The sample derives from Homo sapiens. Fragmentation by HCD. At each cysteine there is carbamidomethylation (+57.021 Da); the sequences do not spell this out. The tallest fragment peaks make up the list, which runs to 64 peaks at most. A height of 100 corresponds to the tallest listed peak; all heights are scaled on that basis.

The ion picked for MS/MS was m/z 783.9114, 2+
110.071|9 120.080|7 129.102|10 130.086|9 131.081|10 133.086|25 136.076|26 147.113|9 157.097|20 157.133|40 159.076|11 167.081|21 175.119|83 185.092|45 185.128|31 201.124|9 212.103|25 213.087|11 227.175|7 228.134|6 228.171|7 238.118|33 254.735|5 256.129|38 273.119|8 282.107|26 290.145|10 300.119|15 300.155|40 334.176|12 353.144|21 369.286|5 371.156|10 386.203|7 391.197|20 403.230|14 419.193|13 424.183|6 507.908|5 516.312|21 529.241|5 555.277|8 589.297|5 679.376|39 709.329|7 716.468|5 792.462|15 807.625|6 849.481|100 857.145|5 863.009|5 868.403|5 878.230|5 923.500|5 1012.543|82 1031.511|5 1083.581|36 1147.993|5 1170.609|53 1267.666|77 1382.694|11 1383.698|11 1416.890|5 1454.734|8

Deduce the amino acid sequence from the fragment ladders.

With a charge of 2+, the precursor at m/z 783.9114 amounts to 1565.808 Da as a neutral molecule.

Start at 19.018 (water plus a proton) and follow the y series from the C-terminus:
y1 175.119: +156.101 = R
y2 290.145: +115.026 = D
y3 403.230: +113.085 = L/I
y4 516.312: +113.082 = L/I
y5 679.376: +163.064 = Y
y6 792.462: +113.086 = L/I
y7 849.481: +57.019 = G
y8 1012.543: +163.062 = Y
y9 1083.581: +71.038 = A
y10 1170.609: +87.028 = S
y11 1267.666: +97.057 = P
y12 1382.694: +115.028 = D
How far from the last y ion to MH+? 184.12 = a gap that may be A + L/I (this step gives no order)

b series (read from the N-terminus; start 1.007, a proton):
b2 185.128: +184.121 = a gap that may be A + L/I (this step gives no order)
b3 300.155: +115.027 = D
b 555.277: +255.122 = an unresolved gap

Putting the steps together: <184.121>DPSAYGLYLLDR. This is not a full sequence. L stands for leucine or isoleucine, which have the same mass.

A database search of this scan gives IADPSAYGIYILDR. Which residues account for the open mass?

184.121 = IA (calculated 184.121)
Whole peptide: calculated 1565.809 Da, measured 1565.808.

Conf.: 0.99
Interpreted peaks:
175.119	y1
290.145	y2
403.230	y3
516.312	y4
679.376	y5
792.462	y6
849.481	y7
1012.543	y8
1083.581	y9
1170.609	y10
1267.666	y11
1382.694	y12
185.128	b2
300.155	b3
555.277	b6
273.119	y2-NH3
386.203	y3-NH3
157.133	a2
131.081	int(SA-CO)
157.097	int(PS-CO)
159.076	int(SA)
167.081	int(PS-H2O)
185.092	int(PS)
213.087	int(DP)
227.175	int(IL)
238.118	int(PSA-H2O)
256.129	int(PSA)
282.107	int(DPS-H2O)
300.119	int(DPS)
334.176	int(YGI)
371.156	int(ADPS)
419.193	int(PSAY)
589.297	int(PSAYGI)
136.076	immonium Y
1383.698	y12 13C